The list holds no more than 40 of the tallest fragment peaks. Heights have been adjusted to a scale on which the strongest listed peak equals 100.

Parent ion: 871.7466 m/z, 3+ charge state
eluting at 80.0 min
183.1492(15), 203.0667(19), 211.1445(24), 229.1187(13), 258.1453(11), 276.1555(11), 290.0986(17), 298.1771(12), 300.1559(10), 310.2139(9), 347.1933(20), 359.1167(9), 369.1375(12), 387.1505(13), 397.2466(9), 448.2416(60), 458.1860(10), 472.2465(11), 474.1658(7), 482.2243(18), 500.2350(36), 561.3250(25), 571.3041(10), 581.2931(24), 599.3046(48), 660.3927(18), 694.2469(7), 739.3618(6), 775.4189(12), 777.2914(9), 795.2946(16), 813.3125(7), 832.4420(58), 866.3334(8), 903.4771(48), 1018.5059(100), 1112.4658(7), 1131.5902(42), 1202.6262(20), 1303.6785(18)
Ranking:
- SDSPLVGTGM[Oxidation]EGYTAIDAGDVITAEK: uncertain
- SDSPLVGTGM[Oxidation]EGYTAIDAGDVLTAEK: uncertain
Mass alone cannot separate the I and L versions.
Matched peaks, assuming the first: 183.1492 (int PL-CO), 203.0667 (b2+), 211.1445 (int PL), 229.1187 (int ID), 258.1453 (y2-H2O+), 276.1555 (y2+), 290.0986 (b3+), 298.1771 (int SPL), 300.1559 (int AID), 310.2139 (int PLV), 347.1933 (y3+), 369.1375 (b4-H2O+), 387.1505 (b4+), 397.2466 (int SPLV), 448.2416 (y4+), 482.2243 (b5-H2O+), 500.2350 (b5+), 561.3250 (y5+), 581.2931 (b6-H2O+), 599.3046 (b6+), 660.3927 (y6+), 739.3618 (b8-H2O+), 775.4189 (y7+), 832.4420 (y8+), 903.4771 (y9+), 1018.5059 (y10+), 1131.5902 (y11+), 1202.6262 (y12+), 1303.6785 (y13+)

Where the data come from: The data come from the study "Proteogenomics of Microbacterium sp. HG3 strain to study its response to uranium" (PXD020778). The origin of the sample is Microbacterium sp. Recorded for this sample: strain: HG3. Digested with trypsin. Instrument used: Q Exactive HF.